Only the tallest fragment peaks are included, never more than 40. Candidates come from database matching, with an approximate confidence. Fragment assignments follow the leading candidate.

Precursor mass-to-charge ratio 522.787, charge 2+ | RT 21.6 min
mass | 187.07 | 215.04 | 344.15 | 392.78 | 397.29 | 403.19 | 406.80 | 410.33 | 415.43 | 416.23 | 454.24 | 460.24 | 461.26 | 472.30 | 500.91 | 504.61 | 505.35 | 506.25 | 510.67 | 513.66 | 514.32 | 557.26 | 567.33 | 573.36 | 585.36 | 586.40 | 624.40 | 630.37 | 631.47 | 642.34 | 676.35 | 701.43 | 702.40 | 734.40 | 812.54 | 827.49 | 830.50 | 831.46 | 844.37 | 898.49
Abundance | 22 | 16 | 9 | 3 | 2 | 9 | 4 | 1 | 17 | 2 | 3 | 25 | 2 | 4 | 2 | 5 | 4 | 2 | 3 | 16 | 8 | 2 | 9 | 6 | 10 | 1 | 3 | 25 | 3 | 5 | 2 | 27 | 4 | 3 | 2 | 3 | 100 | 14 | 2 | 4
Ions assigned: 403.19 is y4, 460.24 is y5 +G, 573.36 is y6 +L, 630.37 is y7 +G, 701.43 is y8 +A, 830.50 is y9 +E, 215.04 is b2 +TI, 344.15 is b3 +E, 472.30 is b5 +AG, 585.36 is b6 +L, 642.34 is b7 +G, 827.49 is b9 +GQ, 898.49 is b10 +A, 406.80 is y9-18^2+, 397.29 is b4-18, 454.24 is b5-18, 567.33 is b6-18, 624.40 is b7-18, 187.07 is a2, 557.26 is a6, 513.66 is precursor-18^2+, 461.26 is y5 isotope, 586.40 is b6 isotope, 631.47 is y7 isotope, 702.40 is y8 isotope, 831.46 is y9 isotope
Best candidate: TIEAGLGGQAK, probability 99%
Explained intensity: 86% | Bonds covered: 8 of 10 | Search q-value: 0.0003 | Measured neutral mass: 1043.559 Da | Residues the ladder does not order: T1-I2, G8-Q9

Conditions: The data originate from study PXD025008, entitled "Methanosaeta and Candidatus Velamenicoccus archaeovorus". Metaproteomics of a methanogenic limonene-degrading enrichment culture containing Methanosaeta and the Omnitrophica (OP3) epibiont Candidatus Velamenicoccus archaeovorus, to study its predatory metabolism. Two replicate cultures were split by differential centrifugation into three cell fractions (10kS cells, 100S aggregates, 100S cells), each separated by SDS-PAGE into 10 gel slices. Recorded for this sample: run type: fraction series; organism: Methanosaeta and Candidatus Velamenicoccus archaeovorus (enrichment culture); material: cells; medium: methanogenic medium with limonene as carbon source; fraction: gel slice 10. Protease used: trypsin. How were the spectra acquired? On LTQ Orbitrap Velos, using CID. Expect fragment mass errors of up to 0.5 m/z.